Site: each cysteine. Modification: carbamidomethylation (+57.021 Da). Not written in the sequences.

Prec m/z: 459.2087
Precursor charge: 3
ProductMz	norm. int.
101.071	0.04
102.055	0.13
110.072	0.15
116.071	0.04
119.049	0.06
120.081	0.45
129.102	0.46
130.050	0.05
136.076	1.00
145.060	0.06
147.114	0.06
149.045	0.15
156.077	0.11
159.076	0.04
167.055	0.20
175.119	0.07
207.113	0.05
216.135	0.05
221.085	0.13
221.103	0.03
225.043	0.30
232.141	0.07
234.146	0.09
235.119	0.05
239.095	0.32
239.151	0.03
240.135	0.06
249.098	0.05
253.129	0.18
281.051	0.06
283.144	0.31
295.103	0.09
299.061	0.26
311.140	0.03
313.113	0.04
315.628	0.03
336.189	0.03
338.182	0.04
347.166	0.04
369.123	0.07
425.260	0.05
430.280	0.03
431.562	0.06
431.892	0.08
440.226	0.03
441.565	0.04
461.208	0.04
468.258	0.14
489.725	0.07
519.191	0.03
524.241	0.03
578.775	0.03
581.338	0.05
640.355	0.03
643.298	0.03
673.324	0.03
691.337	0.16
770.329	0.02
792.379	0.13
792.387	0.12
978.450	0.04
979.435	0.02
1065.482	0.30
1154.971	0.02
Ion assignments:
147.114 y1
234.146 y2
691.337 y6
792.387 y7
978.450 y9
489.725 y9^2
1065.482 y10
311.140 b2
129.102 y1-H2O
216.135 y2-H2O
673.324 y6-H2O
524.241 y10-H2O^2
283.144 a2
102.055 immonium E
120.081 immonium F
136.076 immonium Y
Sequence: YFSGETGDRESK
Certainty: 99%
Alternatives: none close
Modifications: none
Monoisotopic mass: 1374.6052 Da
Neutral mass: 1374.604 Da
Stretches of unproven order: Y1-F2, G4-E5, G7-E10

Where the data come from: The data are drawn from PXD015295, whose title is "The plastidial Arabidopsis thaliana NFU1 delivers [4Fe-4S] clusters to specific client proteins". Species sampled: Arabidopsis thaliana. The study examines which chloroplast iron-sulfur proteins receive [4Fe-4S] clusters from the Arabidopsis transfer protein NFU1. Sample conditions: material: seedlings; time: 14 days; extract: anti-GFP co-immunoprecipitate. Digested with trypsin. Acquired on Q Exactive. Note that fragments of known charge are reported as if singly charged.